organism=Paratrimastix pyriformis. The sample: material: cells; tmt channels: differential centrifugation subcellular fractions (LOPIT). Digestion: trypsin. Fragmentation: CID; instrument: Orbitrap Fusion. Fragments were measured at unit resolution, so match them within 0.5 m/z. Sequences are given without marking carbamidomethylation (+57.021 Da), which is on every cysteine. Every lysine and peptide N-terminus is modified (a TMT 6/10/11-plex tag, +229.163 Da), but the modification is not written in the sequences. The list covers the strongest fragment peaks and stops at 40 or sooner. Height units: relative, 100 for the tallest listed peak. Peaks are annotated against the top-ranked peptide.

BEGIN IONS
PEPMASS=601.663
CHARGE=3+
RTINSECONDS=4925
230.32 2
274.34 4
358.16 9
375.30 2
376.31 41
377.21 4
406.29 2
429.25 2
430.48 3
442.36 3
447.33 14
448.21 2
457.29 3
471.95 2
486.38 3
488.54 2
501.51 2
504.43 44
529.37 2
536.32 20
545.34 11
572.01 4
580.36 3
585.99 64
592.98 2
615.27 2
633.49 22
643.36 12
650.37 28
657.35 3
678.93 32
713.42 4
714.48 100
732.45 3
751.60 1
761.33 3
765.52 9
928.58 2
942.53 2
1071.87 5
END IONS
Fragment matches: 376.31 (y1+ +K) | 447.33 (y2+ +A) | 504.43 (y3+ +G) | 633.49 (y4+ +E) | 732.45 (y5+ +V) | 545.34 (y8++ +PME) | 643.36 (b5+) | 406.29 (b7++ +AP) | 942.53 (b8+ +M) | 471.95 (b8++) | 585.99 (b10++ +EV) | 650.37 (b11++ +E) | 678.93 (b12++ +G) | 486.38 (y3-H2O+) | 572.01 (y9-H2O++) | 536.32 (b9++ or y8-H2O++) | 714.48 (b6+ or b13++) | 377.21 (y1+ 13C) | 448.21 (y2+ 13C)
Rank 1: EAAAAAPMEVEGAK
Conf.: 0.99
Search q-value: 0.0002 | Source protein: Ankyrin repeat protein (PAPYR_10338, A0ABQ8U654) | Protein positions: 574-587 | Measured neutral mass: 1801.967 Da | Order not fixed by the main ion series: E1-A5